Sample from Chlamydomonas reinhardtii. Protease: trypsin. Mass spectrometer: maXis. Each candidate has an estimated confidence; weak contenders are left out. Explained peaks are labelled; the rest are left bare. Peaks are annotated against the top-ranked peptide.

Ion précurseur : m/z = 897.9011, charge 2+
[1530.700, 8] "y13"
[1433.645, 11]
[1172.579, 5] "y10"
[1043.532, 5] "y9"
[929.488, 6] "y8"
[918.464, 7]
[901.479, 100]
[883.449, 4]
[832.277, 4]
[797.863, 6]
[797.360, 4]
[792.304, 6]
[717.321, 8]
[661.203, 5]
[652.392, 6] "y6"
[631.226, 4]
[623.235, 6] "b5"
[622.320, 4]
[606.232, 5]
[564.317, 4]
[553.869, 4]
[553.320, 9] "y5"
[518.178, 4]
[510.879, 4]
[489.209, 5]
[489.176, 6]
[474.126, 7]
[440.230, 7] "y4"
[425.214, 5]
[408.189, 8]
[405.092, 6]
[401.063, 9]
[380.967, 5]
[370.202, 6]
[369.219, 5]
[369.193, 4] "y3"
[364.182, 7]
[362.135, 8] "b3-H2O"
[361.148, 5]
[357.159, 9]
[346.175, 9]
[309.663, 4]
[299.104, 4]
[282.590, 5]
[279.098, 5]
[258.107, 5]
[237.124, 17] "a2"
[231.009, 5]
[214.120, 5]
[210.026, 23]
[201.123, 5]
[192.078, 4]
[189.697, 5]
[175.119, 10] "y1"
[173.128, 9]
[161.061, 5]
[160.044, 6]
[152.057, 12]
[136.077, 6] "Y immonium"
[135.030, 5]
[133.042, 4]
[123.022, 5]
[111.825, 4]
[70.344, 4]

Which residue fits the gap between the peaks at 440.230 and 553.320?
A residue mass of 113.084, that of leucine or isoleucine (L/I), matches the observed gap of 113.090.

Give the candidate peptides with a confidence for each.
TYDENENYNVIAGHR, 99%

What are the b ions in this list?
b5.

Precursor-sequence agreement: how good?
m/z calculated: 897.9057. Resulting error: -5.1 ppm.

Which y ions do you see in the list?
y1, y3, y4, y5, y6, y8, y9, y10 and y13.